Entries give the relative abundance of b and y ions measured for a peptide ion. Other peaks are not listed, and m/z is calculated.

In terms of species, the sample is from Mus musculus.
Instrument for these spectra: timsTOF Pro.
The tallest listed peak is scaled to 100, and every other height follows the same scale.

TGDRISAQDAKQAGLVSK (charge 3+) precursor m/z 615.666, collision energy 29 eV
• 430.204[53] "b4"
• 446.297[42] "y4"
• 508.790[97] "y10^2"
• 543.289[47] "b5"
• 574.356[43] "y6"
• 608.338[100] "y12^2"
• 630.321[28] "b6"
• 700.350[38] "b14^2"
• 701.358[47] "b7"
• 702.414[57] "y7"
• 756.892[69] "b15^2"
• 830.509[21] "y8"
• 849.942[36] "b17^2"
• 872.471[47] "y17^2"
• 901.547[40] "y9"
• 944.443[24] "b9"
• 1015.480[9] "b10"

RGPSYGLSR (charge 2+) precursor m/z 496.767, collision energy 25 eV
• 398.215[28] "b4"
• 432.257[90] "y4"
• 561.278[100] "b5"
• 595.320[100] "y5"
• 618.299[68] "b6"
• 682.352[43] "y6"
• 731.383[62] "b7"
• 779.405[13] "y7"
• 818.416[81] "b8"
• 836.426[35] "y8"

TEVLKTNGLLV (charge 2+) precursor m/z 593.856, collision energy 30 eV
• 330.166[31] "b3"
• 443.250[36] "b4"
• 571.345[15] "b5"
• 616.366[8] "y6"
• 672.393[20] "b6"
• 744.461[17] "y7"
• 786.436[21] "b7"
• 843.457[100] "b8"
• 857.545[65] "y8"
• 956.541[94] "b9"
• 956.614[27] "y9"
• 1069.625[20] "b10"
• 1085.656[22] "y10"

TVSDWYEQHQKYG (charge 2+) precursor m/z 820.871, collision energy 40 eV
• 367.198[100] "y3"
• 403.182[82] "b4"
• 495.256[99] "y4"
• 589.262[55] "b5"
• 632.315[49] "y5"
• 752.325[51] "b6"
• 760.374[72] "y6"
• 881.368[59] "b7"
• 889.416[63] "y7"
• 1009.426[31] "b8"
• 1052.480[75] "y8"

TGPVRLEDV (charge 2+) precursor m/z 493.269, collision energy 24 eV
• 355.198[40] "b4"
• 362.156[41] "y3"
• 475.240[33] "y4"
• 511.299[66] "b5"
• 624.383[43] "b6"
• 631.341[68] "y5"
• 730.409[63] "y6"
• 753.425[87] "b7"
• 827.462[100] "y7"
• 868.452[92] "b8"
• 884.484[72] "y8"

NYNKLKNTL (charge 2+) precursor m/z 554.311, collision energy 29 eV
• 347.193[58] "y3"
• 392.156[13] "b3"
• 475.287[76] "y4"
• 520.251[28] "b4"
• 588.372[61] "y5"
• 633.336[32] "b5"
• 716.466[39] "y6"
• 761.430[52] "b6"
• 830.509[100] "y7"
• 875.473[13] "b7"
• 976.521[43] "b8"
• 993.573[33] "y8"

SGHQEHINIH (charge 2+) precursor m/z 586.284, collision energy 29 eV
• 383.204[43] "y3"
• 496.288[37] "y4"
• 539.221[100] "b5"
• 633.347[56] "y5"
• 676.280[46] "b6"
• 762.389[30] "y6"
• 789.364[47] "b7"
• 890.448[37] "y7"
• 903.407[9] "b8"
• 1016.491[82] "b9"

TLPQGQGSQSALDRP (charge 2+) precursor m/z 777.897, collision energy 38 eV
• 312.192[40] "b3"
• 387.199[100] "y3"
• 440.250[44] "b4"
• 500.283[68] "y4"
• 571.320[40] "y5"
• 625.330[40] "b6"
• 658.352[34] "y6"
• 769.384[33] "b8"
• 786.410[8] "y7"
• 873.442[15] "y8"
• 930.464[36] "y9"
• 1055.512[38] "b11"

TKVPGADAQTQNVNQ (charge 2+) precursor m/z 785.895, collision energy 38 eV
• 329.218[35] "b3"
• 360.188[72] "y3"
• 426.271[27] "b4"
• 474.231[100] "y4"
• 554.330[58] "b6"
• 602.289[85] "y5"
• 669.357[86] "b7"
• 703.337[61] "y6"
• 740.394[72] "b8"
• 868.452[54] "b9"
• 902.433[58] "y8"
• 969.500[90] "b10"